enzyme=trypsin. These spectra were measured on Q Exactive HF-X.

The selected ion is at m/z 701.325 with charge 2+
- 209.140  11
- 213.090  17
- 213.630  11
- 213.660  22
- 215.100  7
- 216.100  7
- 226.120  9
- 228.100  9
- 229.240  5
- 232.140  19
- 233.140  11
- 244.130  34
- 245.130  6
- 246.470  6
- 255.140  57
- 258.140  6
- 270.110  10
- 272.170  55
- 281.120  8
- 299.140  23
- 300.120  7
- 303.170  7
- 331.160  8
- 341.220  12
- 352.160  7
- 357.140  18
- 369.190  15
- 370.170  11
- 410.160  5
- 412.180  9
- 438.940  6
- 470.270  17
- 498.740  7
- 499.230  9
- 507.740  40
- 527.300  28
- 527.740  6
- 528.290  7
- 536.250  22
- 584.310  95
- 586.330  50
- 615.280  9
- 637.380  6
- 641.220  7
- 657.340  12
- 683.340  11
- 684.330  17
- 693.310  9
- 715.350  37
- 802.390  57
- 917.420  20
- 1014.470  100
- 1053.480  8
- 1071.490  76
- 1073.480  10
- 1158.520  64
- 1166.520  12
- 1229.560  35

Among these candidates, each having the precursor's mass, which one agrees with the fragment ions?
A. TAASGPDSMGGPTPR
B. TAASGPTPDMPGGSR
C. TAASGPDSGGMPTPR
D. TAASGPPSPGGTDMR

It's A: TAASGPDSMGGPTPR.

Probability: 99%
Labelled peaks: 216.100 (ASG internal) | 226.120 (b3-H2O) | 244.130 (b3) | 270.110 (GPD internal) | 272.170 (y2) | 300.120 (PDS internal) | 331.160 (b4) | 357.140 (SGPD internal) | 370.170 (b5-H2O) | 470.270 (y4) | 498.740 (y10-H2O++) | 499.230 (y10-NH3++) | 507.740 (y10++) | 527.300 (y5) | 527.740 (y11-NH3++) | 536.250 (y11++) | 584.310 (y6) | 615.280 (y13++) | 715.350 (y7) | 802.390 (y8) | 917.420 (y9) | 1014.470 (y10) | 1053.480 (y11-H2O) | 1071.490 (y11) | 1158.520 (y12) | 1229.560 (y13)